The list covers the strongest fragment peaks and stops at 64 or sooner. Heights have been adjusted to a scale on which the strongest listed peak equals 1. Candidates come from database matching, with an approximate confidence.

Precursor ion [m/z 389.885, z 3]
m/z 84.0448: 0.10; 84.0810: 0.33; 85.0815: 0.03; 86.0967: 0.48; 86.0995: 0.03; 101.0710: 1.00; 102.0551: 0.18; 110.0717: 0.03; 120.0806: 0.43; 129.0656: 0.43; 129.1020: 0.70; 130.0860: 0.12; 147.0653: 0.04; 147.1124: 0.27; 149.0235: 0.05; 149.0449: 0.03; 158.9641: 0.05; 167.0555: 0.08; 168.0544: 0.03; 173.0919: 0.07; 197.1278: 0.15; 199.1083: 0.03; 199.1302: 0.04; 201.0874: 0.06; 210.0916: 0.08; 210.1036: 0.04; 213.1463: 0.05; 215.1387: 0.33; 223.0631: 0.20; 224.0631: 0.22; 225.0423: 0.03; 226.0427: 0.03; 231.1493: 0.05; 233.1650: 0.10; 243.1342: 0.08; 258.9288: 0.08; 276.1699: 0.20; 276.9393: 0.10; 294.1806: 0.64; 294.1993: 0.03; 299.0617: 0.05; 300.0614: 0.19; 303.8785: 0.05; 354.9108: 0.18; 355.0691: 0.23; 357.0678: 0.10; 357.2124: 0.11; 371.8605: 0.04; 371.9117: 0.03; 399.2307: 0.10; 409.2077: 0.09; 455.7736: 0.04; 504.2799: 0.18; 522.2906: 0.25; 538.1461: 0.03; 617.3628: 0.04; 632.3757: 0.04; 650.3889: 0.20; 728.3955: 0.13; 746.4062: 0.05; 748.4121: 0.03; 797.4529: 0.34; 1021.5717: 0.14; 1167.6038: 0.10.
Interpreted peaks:
ion	m/z
y1 +K	147.1124
y2 +F	294.1806
y3 +D	409.2077
y4 +L	522.2906
y5 +K	650.3889
y6 +F	797.4529
y6++	399.2307
y7++ +I	455.7736
b2 +GA	129.0656
y1-H2O	129.1020
y1-NH3	130.0860
y2-H2O	276.1699
y4-H2O	504.2799
y5-H2O	632.3757
a2	101.0710
int(AE-CO)	173.0919
int(AE)	201.0874
int(EI-CO)	215.1387
int(EI)	243.1342
int(KLD)	357.2124
imm. E-H2O	84.0448
imm. K-NH3	84.0810
imm. L/I	86.0967
imm. E	102.0551
imm. F	120.0806
Peptide call: GAEIFKLDFK
Confidence in the match: 0.99
Alternative assignments: none
Modified residues: none
Theoretical neutral mass: 1166.6336 Da
Intensity explained: 70%
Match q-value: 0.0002
Protein: Protein translocase subunit SecY (secY, A0A2K5AP63)
Residues: 99-108
Species: Candidatus Nitrosocaldus
Neutral mass: 1166.633 Da
Residues the ladder does not order: G1-A2

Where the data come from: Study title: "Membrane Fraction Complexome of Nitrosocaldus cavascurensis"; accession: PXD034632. Species: Candidatus Nitrosocaldus cavascurensis. Sample conditions: material: cell membrane fraction; medium: freshwater medium with 1 mM ammonium chloride and 1 mM pyruvate; setting: bioreactor batch culture at 68 °C, pH 7.0; extract: n-dodecyl-beta-D-maltoside solubilized membrane proteins, blue-native PAGE gel bands. Digestion: trypsin. Acquisition was done on Q Exactive HF. Multiply charged fragments may be listed at their singly charged m/z, since the data were charge-deconvoluted.